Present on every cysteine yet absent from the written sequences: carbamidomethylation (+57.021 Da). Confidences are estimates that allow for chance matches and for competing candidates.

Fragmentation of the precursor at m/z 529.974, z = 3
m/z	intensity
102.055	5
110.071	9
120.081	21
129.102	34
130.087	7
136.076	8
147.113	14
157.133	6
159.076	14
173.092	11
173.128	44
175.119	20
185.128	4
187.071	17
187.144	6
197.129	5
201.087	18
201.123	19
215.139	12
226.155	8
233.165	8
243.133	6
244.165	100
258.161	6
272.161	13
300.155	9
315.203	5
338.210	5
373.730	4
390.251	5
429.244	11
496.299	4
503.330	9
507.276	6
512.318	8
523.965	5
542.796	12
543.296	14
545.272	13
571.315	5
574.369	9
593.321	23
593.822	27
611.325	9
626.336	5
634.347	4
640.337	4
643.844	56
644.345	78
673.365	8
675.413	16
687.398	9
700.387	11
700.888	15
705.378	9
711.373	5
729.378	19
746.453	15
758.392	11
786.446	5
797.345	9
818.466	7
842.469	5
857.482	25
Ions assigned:
175.119 y1 +R
390.251 y3 +SK
503.330 y4 +L
574.369 y5 +A
675.413 y6 +T
338.210 y6++
746.453 y7 +A
373.730 y7++
687.398 y13++
215.139 b2 +LT
729.378 b7
842.469 b8 +I
543.296 b11++ +ATA
197.129 b2-H2O
640.337 b6-H2O
711.373 b7-H2O
634.347 b13-H2O++
187.144 a2
523.965 p-H2O+++
102.055 imm E
Putative IDs:
1. LTKDEAAIATALSKR: almost certain, 99%
Modifications: none
Explained intensity: 19%
Backbone bonds with an ion: 8 of 14
Likely also present: AEVFDALHR, charge 2, m/z 529.28; its peaks: b2 201.087, b3 300.155, y4 496.299, y5 611.325, y6 758.392

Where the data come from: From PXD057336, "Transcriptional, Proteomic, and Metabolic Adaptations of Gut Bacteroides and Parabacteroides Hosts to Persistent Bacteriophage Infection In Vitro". Protein cleavage by trypsin. Recorded with HCD fragmentation (instrument: Orbitrap Exploris 480).